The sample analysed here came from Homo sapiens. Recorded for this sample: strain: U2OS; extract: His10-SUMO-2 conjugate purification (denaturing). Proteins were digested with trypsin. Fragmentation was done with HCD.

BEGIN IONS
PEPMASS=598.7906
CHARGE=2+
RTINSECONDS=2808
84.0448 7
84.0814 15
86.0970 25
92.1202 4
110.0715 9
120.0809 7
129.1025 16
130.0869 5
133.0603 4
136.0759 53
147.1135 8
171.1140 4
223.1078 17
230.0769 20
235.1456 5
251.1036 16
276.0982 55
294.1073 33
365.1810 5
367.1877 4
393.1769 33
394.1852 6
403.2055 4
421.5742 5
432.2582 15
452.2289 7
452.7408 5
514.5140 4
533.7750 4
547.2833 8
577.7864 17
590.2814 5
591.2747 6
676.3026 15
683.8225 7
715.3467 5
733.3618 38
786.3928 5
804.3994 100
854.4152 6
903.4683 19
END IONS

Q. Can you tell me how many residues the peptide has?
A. 9 residues in total.

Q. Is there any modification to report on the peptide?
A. Yes. Modification(s): carbamylation on the N-terminus.

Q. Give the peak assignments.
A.
147.1135	y1 +K
432.2582	y3 +RE
547.2833	y4 +D
733.3618	y5 +W
367.1877	y5 2+
804.3994	y6 +A
903.4683	y7 +V
452.2289	y7 2+
533.7750	y8 2+ +Y
294.1073	b2 +[Carbamyl]-SY
393.1769	b3 +V
129.1025	y1-H2O
130.0869	y1-NH3
715.3467	y5-H2O
786.3928	y6-H2O
394.1852	y6-NH3 2+
276.0982	b2-H2O
365.1810	a3
590.2814	parent-NH3 2+
171.1140	internal VA
84.0448	imm(E-H2O)
84.0814	imm(K-NH3)
136.0759	imm(Y)

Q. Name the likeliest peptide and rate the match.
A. [Carbamyl]-SYVAWDREK - near certain, 99%

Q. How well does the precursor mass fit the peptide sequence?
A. Calc. m/z 598.7884, error +3.7 ppm.

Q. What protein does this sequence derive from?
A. DNA-dependent protein kinase catalytic subunit (PRKDC, P78527), residues 882 to 890.

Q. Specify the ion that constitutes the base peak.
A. The ion observed at m/z 804.3994 is y6. It represents the last 6 residues (AWDREK), charge 1+.